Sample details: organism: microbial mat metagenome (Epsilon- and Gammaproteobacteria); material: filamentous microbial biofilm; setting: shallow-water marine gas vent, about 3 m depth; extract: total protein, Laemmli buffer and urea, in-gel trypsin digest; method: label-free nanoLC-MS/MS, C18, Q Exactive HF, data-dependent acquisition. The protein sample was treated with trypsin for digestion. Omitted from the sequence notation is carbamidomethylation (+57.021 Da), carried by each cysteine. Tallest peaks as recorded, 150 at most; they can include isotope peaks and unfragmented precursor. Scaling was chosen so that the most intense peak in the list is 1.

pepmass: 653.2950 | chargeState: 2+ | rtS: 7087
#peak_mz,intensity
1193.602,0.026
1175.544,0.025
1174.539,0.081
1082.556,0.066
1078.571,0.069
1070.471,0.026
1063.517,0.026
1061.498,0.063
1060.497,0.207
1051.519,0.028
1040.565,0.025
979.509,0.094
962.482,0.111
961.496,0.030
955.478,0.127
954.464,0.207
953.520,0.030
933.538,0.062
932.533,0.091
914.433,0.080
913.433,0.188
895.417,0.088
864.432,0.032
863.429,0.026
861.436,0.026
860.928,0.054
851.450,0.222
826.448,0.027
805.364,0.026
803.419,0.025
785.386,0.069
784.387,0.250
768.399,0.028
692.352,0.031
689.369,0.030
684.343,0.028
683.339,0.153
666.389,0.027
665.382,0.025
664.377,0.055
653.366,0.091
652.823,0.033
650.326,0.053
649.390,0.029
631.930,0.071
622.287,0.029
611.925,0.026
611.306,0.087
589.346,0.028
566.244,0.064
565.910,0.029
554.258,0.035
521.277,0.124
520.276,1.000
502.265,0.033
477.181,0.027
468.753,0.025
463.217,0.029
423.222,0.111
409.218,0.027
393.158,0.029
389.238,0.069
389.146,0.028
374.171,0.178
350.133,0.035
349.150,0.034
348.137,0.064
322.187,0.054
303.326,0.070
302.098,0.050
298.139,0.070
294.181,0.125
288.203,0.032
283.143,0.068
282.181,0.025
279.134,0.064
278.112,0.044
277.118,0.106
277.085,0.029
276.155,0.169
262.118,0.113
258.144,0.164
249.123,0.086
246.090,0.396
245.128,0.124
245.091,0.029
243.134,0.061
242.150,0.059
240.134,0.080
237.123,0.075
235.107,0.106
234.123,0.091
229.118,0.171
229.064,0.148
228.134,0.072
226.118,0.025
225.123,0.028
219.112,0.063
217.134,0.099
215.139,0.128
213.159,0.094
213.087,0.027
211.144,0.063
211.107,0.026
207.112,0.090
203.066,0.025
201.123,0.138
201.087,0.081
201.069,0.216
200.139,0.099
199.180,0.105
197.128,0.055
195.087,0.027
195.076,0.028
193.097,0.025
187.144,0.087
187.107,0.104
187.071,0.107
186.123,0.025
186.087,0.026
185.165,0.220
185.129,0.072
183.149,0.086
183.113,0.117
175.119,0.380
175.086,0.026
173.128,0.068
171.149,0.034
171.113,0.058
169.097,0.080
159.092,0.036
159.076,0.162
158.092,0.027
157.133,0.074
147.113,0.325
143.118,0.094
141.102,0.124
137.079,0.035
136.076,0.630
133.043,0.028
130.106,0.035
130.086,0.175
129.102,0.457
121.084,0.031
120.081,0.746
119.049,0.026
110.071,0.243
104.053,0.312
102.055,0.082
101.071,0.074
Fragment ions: y1 at 147.113 | y2 at 276.155 | y3 at 423.222 | y4 at 520.276 | y5 at 683.339 | y6 at 784.387 | y7 at 913.433 | y8 at 1060.497 | y9 at 1174.539 | b2 at 246.090 | b3 at 393.158 | y1-H2O at 129.102 | y1-NH3 at 130.086 | y2-H2O at 258.144 | y4-H2O at 502.265 | y7-H2O at 895.417 | b2-NH3 at 229.064 | int(PF-CO) at 217.134 | int(NF-CO) at 234.123 | int(PF) at 245.128 | int(FE-CO) at 249.123 | int(NF) at 262.118 | int(FE) at 277.118 | int(PFE) at 374.171 | imm(E) at 102.055 | imm(M) at 104.053 | imm(F) at 120.081 | imm(Y) at 136.076 | imm(F) isotope at 121.084 | y1-H2O isotope at 130.106 | imm(Y) isotope at 137.079 | y4 isotope at 521.277 | y5 isotope at 684.343 | y6 isotope at 785.386 | y7 isotope at 914.433 | y8 isotope at 1061.498 | y9 isotope at 1175.544
Best match: MNFETYPFEK [99%]
Formula: C61H84N12O18S | Mass error: +0.6 ppm | Explained intensity: 48% | Backbone bonds with an ion: 9 of 9 | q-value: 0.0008